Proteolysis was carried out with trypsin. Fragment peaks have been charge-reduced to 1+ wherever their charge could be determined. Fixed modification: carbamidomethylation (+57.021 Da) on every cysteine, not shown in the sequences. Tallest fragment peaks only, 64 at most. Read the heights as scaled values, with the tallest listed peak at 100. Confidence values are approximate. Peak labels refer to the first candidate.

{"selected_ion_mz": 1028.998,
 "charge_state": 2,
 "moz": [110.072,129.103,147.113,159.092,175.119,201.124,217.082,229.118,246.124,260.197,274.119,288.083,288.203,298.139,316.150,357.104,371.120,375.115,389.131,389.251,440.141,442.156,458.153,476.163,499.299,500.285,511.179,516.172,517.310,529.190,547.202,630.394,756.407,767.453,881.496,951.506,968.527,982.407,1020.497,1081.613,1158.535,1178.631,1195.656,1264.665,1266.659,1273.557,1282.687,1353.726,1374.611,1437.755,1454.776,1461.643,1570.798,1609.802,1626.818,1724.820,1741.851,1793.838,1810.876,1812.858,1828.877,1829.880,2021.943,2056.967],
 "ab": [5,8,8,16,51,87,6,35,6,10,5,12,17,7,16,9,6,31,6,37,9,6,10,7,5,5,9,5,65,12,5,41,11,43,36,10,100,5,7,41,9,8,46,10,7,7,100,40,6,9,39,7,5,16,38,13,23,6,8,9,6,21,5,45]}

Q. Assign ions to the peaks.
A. 110.072: Imm-H, 175.119: y1, 201.124: a2, 217.082: internal-DT, 229.118: b2, 288.083: internal-N[Deamidated]GD, 288.203: y2, 298.139: b3-H2O, 316.150: b3, 375.115: internal-SN[Deamidated]GD, 389.131: internal-N[Deamidated]GDT, 389.251: y3, 499.299: y4-H2O, 500.285: y4-NH3, 517.310: y4, 630.394: y5, 767.453: y6, 881.496: y7, 951.506: y8-NH3, 968.527: y8, 1081.613: y9, 1178.631: y10-NH3, 1195.656: y10, 1282.687: y11, 1353.726: y12, 1437.755: y13-NH3, 1454.776: y13, 1609.802: y15-NH3, 1626.818: y15, 1724.820: y16-NH3, 1741.851: y16, 1810.876: y17-H2O, 1828.877: y17

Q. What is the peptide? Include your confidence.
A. DISN[Deamidated]GDTASNLSNHIQTLR (very strong)

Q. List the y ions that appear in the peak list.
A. y1, y2, y3, y4, y5, y6, y7, y8, y9, y10, y11, y12, y13, y15, y16 and y17.

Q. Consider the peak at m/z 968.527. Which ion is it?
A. The ion observed at m/z 968.527 is y8. It represents the last 8 residues (SNHIQTLR), charge 1+.